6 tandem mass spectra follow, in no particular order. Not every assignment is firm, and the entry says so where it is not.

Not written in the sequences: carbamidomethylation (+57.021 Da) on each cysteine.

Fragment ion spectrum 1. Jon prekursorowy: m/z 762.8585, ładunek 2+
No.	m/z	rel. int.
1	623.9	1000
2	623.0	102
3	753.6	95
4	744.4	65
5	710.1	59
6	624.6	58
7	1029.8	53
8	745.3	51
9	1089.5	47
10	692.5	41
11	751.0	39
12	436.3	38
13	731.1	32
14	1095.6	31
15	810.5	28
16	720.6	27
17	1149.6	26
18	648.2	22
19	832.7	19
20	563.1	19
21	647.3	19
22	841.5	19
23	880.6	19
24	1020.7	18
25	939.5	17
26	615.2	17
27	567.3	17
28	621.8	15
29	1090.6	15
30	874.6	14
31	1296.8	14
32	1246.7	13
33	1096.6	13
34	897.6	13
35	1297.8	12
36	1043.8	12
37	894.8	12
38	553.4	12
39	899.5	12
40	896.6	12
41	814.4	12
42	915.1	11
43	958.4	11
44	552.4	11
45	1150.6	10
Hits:
#1 YDPPLEDGAMPSAR[Label:13C(6)] (80%)
Labelled peaks: 436.3 y4; 623.9 y12++; 753.6 precursor-H2O++; 810.5 y8; 1089.5 b10; 1090.6 b10 M+1; 1149.6 y11; 1150.6 y11 M+1

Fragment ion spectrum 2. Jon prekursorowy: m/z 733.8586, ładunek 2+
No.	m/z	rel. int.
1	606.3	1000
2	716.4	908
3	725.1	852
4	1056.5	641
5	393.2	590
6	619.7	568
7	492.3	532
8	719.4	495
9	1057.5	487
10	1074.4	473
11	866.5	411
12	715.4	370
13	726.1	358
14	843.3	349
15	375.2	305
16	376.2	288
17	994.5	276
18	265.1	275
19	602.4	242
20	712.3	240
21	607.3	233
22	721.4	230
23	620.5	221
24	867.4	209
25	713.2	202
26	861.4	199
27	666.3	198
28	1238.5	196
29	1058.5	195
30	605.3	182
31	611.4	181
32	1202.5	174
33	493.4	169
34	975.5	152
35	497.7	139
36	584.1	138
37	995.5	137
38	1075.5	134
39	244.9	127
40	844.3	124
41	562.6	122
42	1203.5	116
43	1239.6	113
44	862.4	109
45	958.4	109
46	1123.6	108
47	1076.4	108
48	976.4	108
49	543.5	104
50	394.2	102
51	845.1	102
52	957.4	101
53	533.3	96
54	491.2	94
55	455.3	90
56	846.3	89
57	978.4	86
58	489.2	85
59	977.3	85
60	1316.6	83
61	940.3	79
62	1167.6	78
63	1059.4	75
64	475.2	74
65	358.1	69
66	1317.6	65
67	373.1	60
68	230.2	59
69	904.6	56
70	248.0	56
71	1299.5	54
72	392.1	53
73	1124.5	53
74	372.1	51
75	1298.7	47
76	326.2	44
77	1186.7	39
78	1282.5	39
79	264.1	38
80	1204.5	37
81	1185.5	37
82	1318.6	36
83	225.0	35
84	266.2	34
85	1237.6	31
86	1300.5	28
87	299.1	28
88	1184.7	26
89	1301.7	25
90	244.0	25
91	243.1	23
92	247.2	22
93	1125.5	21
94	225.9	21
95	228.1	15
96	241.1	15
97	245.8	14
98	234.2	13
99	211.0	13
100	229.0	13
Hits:
#1 EVDEQM[Oxidation]LNVQNK[Label:2H(4)] (99%)
Labelled peaks: 211.0 b2-H2O; 247.2 y2-H2O; 248.0 y2-NH3; 265.1 y2; 326.2 b3-H2O; 375.2 y3-H2O; 393.2 y3; 394.2 y3 M+1; 492.3 y4; 493.4 y4 M+1; 497.7 y8++; 562.6 y9++; 584.1 b5-NH3; 606.3 y5; 607.3 y5 M+1; 619.7 y10++; 719.4 y6; 725.1 precursor-H2O++; 843.3 b7-H2O; 861.4 b7; 862.4 b7 M+1; 866.5 y7; 867.4 y7 M+1; 957.4 b8-H2O; 958.4 b8-NH3; 975.5 b8; 976.4 b8 M+1; 994.5 y8; 995.5 y8 M+1; 1056.5 b9-H2O; 1057.5 b9-H2O M+1; 1074.4 b9; 1075.5 b9 M+1; 1123.6 y9; 1124.5 y9 M+1; 1185.5 b10-NH3; 1202.5 b10; 1203.5 b10 M+1; 1238.5 y10; 1239.6 y10 M+1; 1298.7 b11-H2O; 1299.5 b11-NH3; 1300.5 b11-NH3 M+1; 1316.6 b11; 1317.6 b11 M+1

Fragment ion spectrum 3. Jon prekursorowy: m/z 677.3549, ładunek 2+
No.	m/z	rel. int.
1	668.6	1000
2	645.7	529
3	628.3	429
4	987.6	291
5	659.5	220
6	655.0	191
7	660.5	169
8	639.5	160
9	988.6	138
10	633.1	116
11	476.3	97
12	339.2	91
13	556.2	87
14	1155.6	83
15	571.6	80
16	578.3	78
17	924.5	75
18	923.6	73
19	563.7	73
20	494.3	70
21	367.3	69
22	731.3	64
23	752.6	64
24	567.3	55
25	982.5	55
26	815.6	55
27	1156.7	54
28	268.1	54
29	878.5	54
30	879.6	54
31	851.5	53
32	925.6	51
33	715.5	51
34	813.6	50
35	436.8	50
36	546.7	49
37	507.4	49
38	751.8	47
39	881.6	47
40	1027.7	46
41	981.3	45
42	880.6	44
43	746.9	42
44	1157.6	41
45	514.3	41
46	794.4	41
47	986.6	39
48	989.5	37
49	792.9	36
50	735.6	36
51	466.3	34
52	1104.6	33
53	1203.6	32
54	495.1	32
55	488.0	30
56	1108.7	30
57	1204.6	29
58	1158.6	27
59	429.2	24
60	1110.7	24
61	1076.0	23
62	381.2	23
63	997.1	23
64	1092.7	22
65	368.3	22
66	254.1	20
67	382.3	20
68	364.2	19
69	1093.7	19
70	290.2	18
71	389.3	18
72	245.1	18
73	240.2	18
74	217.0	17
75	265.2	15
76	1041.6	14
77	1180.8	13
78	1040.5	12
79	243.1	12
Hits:
#1 VPGLPM[Oxidation]SDQYVK[Label:2H(4)] (99%)
Labelled peaks: 254.1 b3; 339.2 a4; 367.3 b4; 368.3 b4 M+1; 628.3 y11++; 639.5 y5-NH3; 668.6 precursor-H2O++; 813.6 b8; 924.5 b9-NH3; 925.6 b9-NH3 M+1; 987.6 y8; 988.6 y8 M+1; 1104.6 b10; 1203.6 b11; 1204.6 b11 M+1

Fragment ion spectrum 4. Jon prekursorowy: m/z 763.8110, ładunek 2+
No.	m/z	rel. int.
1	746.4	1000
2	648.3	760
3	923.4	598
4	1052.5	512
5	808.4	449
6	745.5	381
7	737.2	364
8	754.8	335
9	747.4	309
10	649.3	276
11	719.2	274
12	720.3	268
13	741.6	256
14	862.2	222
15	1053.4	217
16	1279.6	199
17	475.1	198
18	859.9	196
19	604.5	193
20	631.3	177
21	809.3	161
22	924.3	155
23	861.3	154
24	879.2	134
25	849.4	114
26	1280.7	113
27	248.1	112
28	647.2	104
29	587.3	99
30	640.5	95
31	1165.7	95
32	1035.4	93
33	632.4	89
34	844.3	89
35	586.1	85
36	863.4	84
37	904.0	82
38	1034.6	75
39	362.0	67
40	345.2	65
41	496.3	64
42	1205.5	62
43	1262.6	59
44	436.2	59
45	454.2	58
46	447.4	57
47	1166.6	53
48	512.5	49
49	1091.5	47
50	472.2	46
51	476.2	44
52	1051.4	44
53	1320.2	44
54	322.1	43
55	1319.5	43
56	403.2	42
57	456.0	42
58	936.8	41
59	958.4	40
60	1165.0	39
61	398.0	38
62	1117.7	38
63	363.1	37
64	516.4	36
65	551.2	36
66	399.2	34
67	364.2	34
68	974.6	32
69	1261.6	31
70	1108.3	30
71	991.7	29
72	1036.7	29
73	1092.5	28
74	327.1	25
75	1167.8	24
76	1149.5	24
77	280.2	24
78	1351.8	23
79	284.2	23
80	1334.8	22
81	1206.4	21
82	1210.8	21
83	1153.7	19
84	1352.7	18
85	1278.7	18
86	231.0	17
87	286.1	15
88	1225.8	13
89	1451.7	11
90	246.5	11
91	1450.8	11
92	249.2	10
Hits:
#1 SCNLEDCPDNNGK[Label:2H(4)] (99%)
Labelled peaks: 248.1 b2; 322.1 y3; 345.2 b3-NH3; 362.0 b3; 436.2 y4; 475.1 b4; 476.2 b4 M+1; 551.2 y5; 586.1 b5-H2O; 587.3 b5-NH3; 631.3 y6-NH3 or y11-H2O++; 640.5 y11++; 648.3 y6; 649.3 y6 M+1; 719.2 b6; 754.8 precursor-H2O++; 808.4 y7; 809.3 y7 M+1; 861.3 b7-H2O; 862.2 b7-NH3; 863.4 b7-NH3 M+1; 879.2 b7; 923.4 y8; 924.3 y8 M+1; 958.4 b8-H2O; 1035.4 y9-NH3; 1052.5 y9; 1053.4 y9 M+1; 1205.5 b10; 1206.4 b10 M+1; 1261.6 y11-H2O; 1279.6 y11; 1280.7 y11 M+1; 1319.5 b11

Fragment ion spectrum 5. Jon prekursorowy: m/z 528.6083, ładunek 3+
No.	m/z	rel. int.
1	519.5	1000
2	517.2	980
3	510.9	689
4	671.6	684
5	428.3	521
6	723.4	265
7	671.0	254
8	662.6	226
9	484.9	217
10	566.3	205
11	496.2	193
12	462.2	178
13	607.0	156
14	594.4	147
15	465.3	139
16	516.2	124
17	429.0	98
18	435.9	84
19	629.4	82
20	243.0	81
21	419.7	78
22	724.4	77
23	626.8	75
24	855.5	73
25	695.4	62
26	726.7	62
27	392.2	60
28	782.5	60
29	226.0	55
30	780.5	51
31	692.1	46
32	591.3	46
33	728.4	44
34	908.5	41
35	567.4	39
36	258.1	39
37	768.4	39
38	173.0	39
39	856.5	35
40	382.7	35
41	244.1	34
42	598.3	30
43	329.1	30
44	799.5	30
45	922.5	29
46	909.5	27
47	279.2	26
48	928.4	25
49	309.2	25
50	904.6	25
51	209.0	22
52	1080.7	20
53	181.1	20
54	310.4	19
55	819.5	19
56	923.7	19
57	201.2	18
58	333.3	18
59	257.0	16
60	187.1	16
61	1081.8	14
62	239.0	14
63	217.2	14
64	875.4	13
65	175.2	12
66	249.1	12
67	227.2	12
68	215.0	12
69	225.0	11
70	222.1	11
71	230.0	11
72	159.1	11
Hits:
#1 NQEK[Label:2H(4)]PSNSESSLGAK[Label:2H(4)] (99%)
Labelled peaks: 226.0 b2-NH3; 243.0 b2; 279.2 y3; 392.2 y4; 462.2 y5-NH3; 484.9 y14-H2O+++ or y14-NH3+++; 566.3 y6; 567.4 y6 M+1; 607.0 y12++; 662.6 y13-H2O++; 671.6 y13++; 695.4 y7; 782.5 y8; 1080.7 y11; 1081.8 y11 M+1

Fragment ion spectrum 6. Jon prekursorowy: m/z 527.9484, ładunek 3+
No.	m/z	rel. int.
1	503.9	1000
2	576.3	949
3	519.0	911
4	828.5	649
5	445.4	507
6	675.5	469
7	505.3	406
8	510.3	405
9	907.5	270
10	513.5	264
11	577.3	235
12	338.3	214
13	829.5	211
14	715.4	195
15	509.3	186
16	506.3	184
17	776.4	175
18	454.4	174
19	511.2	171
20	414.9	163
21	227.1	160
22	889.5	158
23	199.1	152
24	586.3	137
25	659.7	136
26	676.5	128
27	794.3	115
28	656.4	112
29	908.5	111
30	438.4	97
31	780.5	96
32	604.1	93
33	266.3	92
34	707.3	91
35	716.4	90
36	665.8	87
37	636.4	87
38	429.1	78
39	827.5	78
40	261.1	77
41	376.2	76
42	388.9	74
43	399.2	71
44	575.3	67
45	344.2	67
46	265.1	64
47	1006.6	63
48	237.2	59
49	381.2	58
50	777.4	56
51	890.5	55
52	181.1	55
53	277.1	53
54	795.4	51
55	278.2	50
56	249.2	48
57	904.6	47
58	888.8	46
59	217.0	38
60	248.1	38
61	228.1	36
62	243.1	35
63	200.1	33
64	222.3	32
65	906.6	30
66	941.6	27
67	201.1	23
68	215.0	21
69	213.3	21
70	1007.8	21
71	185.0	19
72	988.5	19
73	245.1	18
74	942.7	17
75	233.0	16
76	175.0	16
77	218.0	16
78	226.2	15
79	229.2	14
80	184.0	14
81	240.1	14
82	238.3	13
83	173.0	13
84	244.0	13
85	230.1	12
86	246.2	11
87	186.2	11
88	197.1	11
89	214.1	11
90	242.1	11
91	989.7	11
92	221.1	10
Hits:
#1 TYEEIASLVAEQPK[Label:2H(4)] (99%)
Labelled peaks: 237.2 a2; 248.1 y2; 265.1 b2; 338.3 y6++; 438.4 y8++; 445.4 b8-H2O++; 454.4 b8++; 503.9 b9++; 505.3 y4; 506.3 y4 M+1; 576.3 y5; 577.3 y5 M+1; 604.1 b11++; 636.4 b5; 659.7 y12++; 675.5 y6; 676.5 y6 M+1; 707.3 b6; 776.4 b7-H2O; 777.4 b7-H2O M+1; 794.3 b7; 795.4 b7 M+1; 889.5 b8-H2O; 890.5 b8-H2O M+1; 907.5 b8; 908.5 b8 M+1; 1006.6 b9

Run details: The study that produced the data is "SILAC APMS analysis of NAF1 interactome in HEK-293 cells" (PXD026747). Species sampled: Homo sapiens. The digestion used trypsin. Mass spectrometer used: LTQ Orbitrap Elite. Low-resolution MS/MS; allow 0.5 m/z on fragment masses.